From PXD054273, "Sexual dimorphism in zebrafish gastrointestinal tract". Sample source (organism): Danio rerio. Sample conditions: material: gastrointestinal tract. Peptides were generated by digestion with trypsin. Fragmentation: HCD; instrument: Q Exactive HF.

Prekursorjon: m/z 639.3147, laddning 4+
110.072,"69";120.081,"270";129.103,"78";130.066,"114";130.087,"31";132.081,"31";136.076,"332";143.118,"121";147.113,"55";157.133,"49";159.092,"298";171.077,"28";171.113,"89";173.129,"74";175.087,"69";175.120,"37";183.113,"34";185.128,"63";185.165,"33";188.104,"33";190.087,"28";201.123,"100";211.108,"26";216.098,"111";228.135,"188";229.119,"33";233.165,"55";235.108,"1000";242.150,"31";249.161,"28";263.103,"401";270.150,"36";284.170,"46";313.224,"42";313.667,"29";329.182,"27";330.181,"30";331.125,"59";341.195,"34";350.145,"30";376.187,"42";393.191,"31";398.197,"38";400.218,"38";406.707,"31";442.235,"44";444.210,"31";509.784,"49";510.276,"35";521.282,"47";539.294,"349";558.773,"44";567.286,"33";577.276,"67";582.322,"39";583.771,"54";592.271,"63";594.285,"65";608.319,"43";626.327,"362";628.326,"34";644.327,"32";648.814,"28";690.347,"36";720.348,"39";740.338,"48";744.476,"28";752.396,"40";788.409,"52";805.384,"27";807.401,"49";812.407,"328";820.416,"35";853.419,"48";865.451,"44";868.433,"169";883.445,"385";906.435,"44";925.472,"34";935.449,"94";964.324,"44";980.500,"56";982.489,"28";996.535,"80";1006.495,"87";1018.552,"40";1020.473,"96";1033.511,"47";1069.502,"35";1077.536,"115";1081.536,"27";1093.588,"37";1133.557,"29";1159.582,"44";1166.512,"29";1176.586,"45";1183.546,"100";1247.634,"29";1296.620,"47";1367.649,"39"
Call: DFINTDIPHDVQYLAWSPTGHK, firm
Mods: none | Molecular formula: C117H168N30O35 | Calculated monoisotopic mass: 2553.2288 Da | Precursor mass error: +0.3 ppm | Matched intensity: 64% | Cleavages seen: 14 of 21 | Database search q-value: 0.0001 | Neutral mass: 2553.230 Da
Interpreted peaks: H immonium at 110.07; F immonium at 120.08; y1-H2O at 129.10; y1-NH3 at 130.09; Y immonium at 136.08; y1 at 147.11; int LA-CO at 157.13; W immonium at 159.09; int LA at 185.13; int NT-CO at 188.10; int DI-CO at 201.12; int NT at 216.10; int DI at 229.12; a2 at 235.11; b2 at 263.10; y5++ at 270.15; y2 at 284.17; y6++ at 313.67; int INT at 329.18; int NTD at 331.13; y3 at 341.20; int PHD at 350.15; b3 at 376.19; int PTGH at 393.19; y7-NH3++ at 398.20; y7++ at 406.71; int INTD at 444.21; y5-H2O at 521.28; y5 at 539.29; int PHDVQ at 577.28; y6-H2O at 608.32; y6 at 626.33; y11++ at 644.33; int PHDVQY at 740.34; y7 at 812.41; y15++ at 868.43; y8 at 883.45; y17++ at 982.49; y9 at 996.54; y10 at 1159.58
Likely also present: VAGISGALAVAAGAYGAHGFR/3 at m/z 639.34, with b2 at 171.11; y1 at 175.12; b3 at 228.14; y9 at 935.45; y12 at 1176.59; y13 at 1247.63